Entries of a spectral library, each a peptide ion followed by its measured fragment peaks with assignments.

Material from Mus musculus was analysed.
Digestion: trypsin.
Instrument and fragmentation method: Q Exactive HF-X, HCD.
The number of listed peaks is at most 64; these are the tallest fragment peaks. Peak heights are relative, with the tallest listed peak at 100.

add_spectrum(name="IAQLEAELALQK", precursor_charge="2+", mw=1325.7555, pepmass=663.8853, m_z=[101.071,102.055,110.072,120.081,129.102,130.086,136.076,147.113,157.134,159.092,173.128,175.118,183.113,185.128,185.165,187.144,197.128,199.180,200.102,201.124,213.159,214.155,215.139,226.119,228.134,240.134,242.149,244.165,257.160,258.144,268.167,275.171,286.140,302.835,313.186,318.145,319.141,388.255,459.292,496.260,504.771,532.270,562.820,563.318,572.301,572.380,586.305,641.335,649.338,654.828,655.330,701.404,731.389,731.895,747.668,747.919,772.458,773.443,791.389,805.429,812.428,901.500,991.507,1014.587], RelativeIntensity=[35,12,22,48,100,18,48,28,20,16,9,11,11,21,11,30,12,9,16,29,9,10,10,11,14,12,9,25,8,15,10,14,9,8,34,9,10,15,13,10,10,9,13,14,10,10,15,10,9,12,16,10,9,10,12,11,22,10,9,16,10,31,10,23], assignment=["imm. Q","imm. E","","","y1-H2O","y1-NH3","","y1","a2","","","","","b2","","","","","","","","","","","","","","","y2-H2O","y2-NH3","","y2","","","b3","","","y3","y4","","","","y10-H2O++","y10-NH3++","","y5","","","","","","","","","","","y7","","","","","y8","","y9"])
Chance of being right: 0.99

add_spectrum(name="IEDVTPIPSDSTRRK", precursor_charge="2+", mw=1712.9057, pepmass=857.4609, m_z=[129.102,215.139,216.824,216.850,243.137,300.120,302.794,303.216,316.148,358.162,408.551,416.215,427.178,429.233,457.232,473.760,501.290,510.255,514.782,519.303,540.269,558.279,578.824,601.302,611.309,612.321,614.837,626.346,629.364,629.846,647.394,655.327,669.875,678.883,727.387,728.384,736.397,744.415,745.391,762.419,768.409,769.425,784.413,784.904,792.930,793.411,800.917,835.447,839.441,842.962,848.454,894.508,928.493,929.486,946.500,1049.006,1067.531,1091.542,1119.619,1138.638,1139.637,1156.639,1240.674,1344.745], RelativeIntensity=[18,4,13,10,4,6,5,5,4,16,4,5,4,9,9,5,9,16,5,4,7,11,14,4,5,4,5,4,10,6,66,5,6,50,5,6,25,4,6,9,16,5,13,6,4,100,4,14,6,4,49,4,4,11,14,3,9,5,5,9,14,14,5,8], assignment=["y1-H2O","a2","","","b2","PSD internal","","y2","DVT internal","b3","","","","a4","b4","y8++","STRR internal","PIPSD internal","","","b5-H2O","b5","y10++","","","","","","","","y5","b6","y12-H2O++","y12++","y13-H2O++","","y13++","y6-H2O","y6-NH3","y6","b7","","b14++","","","","y14++","","","","precursor-H2O++","","y8-H2O","y8-NH3","y8","","b10","","","y10-H2O","y10-NH3","y10","y11-NH3",""])
Chance of being right: 0.99